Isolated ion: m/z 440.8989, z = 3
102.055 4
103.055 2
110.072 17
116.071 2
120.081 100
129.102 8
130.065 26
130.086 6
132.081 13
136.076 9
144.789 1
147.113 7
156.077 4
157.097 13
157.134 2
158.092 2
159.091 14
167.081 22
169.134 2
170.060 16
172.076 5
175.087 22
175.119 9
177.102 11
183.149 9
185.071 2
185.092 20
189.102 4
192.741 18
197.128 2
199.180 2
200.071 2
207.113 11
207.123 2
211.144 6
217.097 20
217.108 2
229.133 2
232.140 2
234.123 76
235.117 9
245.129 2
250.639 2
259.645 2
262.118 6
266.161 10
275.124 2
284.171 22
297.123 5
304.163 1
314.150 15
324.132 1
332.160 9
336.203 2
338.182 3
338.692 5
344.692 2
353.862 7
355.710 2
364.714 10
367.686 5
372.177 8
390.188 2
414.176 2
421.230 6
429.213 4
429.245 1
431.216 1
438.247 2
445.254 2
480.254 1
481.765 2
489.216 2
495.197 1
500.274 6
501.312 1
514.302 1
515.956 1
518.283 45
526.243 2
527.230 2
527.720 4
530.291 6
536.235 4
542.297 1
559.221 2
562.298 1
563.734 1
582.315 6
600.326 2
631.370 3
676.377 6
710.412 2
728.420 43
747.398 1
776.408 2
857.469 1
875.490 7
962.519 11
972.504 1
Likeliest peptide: NFPSFPLPHHK
Match probability: 99%
PTMs: none | Monoisotopic mass: 1319.6775 Da | Precursor error: -2.0 ppm | Explained intensity: 65% | Bonds covered: 9 of 10 | From protein: Histidine-rich glycoprotein (HRG, P04196) | Protein positions: 476-486 | Protein's organism: Homo sapiens | Precursor neutral mass: 1319.675 Da
Ion assignments: imm. H (110.072); imm. F (120.081); y1-H2O (129.102); y1-NH3 (130.086); y1 (147.113); internal PS-CO (157.097); internal PS-H2O (167.081); internal PL-CO (183.149); internal PS (185.092); internal PH-CO (207.123); internal PL (211.144); a2 (234.123); internal PH (235.117); internal FP (245.129); y4(2+) (259.645); b2 (262.118); y2-H2O (266.161); internal HH (275.124); y2 (284.171); internal FPS-H2O (314.150); internal FPS (332.160); y9(3+) (353.862); y6(2+) (364.714); internal PHH (372.177); y3 (421.230); internal PSFP (429.213); y7(2+) (438.247); internal PLPH (445.254); y8(2+) (481.765); y4-H2O (500.274); y4 (518.283); y9(2+) (530.291); internal PSFPL (542.297); internal PLPHH (582.315); y5 (631.370); y6 (728.420); y7 (875.490); y8 (962.519)

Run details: The specimen is from Homo sapiens. The sample: extract: depleted plasma, basic reversed-phase peptide fraction; fraction: 5. MS2 fragmentation method: HCD.